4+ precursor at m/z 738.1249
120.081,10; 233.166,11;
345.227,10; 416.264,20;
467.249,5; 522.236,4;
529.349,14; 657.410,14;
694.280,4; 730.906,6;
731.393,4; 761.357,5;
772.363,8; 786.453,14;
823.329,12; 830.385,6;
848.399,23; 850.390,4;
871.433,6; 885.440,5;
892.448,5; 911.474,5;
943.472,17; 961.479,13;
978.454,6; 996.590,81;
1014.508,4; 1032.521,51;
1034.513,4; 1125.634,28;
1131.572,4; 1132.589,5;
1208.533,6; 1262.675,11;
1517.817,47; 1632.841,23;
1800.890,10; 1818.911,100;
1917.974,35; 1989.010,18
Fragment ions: {"1818.91": "y17", "996.59": "y9", "1032.52": "b9", "1517.82": "y14", "1917.97": "y18", "1125.63": "y10", "848.40": "b7", "1632.84": "y15", "416.26": "y4", "1989.01": "y19", "943.47": "b8-H2O", "529.35": "y5", "786.45": "y7", "657.41": "y6", "961.48": "b8", "233.17": "a2", "120.08": "F immonium", "345.23": "y3", "1800.89": "y17-H2O", "830.39": "b7-H2O", "730.91": "y13^2+", "1014.51": "b9-H2O"}
Candidate peptides:
1) FIFTHDSIAVGEDGPTHEPIEQLAGLR	high
Formula: C132H201N35O42; Error: +1.2 ppm; Bonds covered: 14 of 26; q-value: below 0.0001; Protein: Transketolase (tkt, P66962); Organism: Staphylococcus aureus; Neutral mass: 2948.470 Da; Residues whose order the peaks leave open: F1-S7, G11-E12, P15-H17, P19-I20, G25-R27

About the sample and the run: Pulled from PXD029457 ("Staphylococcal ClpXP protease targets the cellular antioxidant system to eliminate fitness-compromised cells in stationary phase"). Origin (species): Staphylococcus aureus. Proteins were digested with trypsin. Which instrument? Orbitrap Fusion Lumos.